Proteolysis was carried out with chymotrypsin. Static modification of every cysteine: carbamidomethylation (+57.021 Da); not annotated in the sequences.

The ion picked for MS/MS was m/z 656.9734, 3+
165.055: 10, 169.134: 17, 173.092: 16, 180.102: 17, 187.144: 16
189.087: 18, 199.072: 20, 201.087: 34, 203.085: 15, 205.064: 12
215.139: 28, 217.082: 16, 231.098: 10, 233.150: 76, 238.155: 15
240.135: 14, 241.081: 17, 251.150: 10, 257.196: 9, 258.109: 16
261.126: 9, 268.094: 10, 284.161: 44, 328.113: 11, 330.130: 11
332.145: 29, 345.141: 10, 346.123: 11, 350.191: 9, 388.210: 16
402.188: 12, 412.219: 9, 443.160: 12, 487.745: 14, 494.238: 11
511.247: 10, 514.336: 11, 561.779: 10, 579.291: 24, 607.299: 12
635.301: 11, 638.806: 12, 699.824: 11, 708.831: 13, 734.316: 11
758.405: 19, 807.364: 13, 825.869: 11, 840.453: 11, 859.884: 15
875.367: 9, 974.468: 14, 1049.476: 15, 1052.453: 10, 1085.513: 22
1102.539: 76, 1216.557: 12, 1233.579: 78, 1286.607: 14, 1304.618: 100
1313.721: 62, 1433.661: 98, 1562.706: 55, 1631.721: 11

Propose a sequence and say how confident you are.
KKEKEDSEQMAEESSTL
ID confidence: 99%
Next best: none

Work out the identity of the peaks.
internal AE-28 at 173.092 | internal ST at 189.087 | internal SE-18 at 199.072 | internal AE at 201.087 | internal MA at 203.085 | y2-18 at 215.139 | internal SE at 217.082 | y2 at 233.150 | b2 at 257.196 | internal EQ at 258.109 | internal EES-18 at 328.113 | internal AEE at 330.130 | internal SEQ at 345.141 | internal EES at 346.123 | b8^2 at 487.745 | b4 at 514.336 | b6 at 758.405 | b15-18^2 at 859.884 | b9-17 at 1085.513 | b9 at 1102.539 | b10-17 at 1216.557 | b10 at 1233.579 | b11-18 at 1286.607 | b11 at 1304.618 | b12 at 1433.661 | b13 at 1562.706 | b14-18 at 1631.721

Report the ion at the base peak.
The ion at m/z 1304.618 is b11, corresponding to the first 11 residues (KKEKEDSEQMA), charge 1+.

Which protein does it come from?
Pre-mRNA-processing factor 17 (prp-17, O44729), residues 212 to 228.

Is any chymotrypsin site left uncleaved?
The peptide contains none.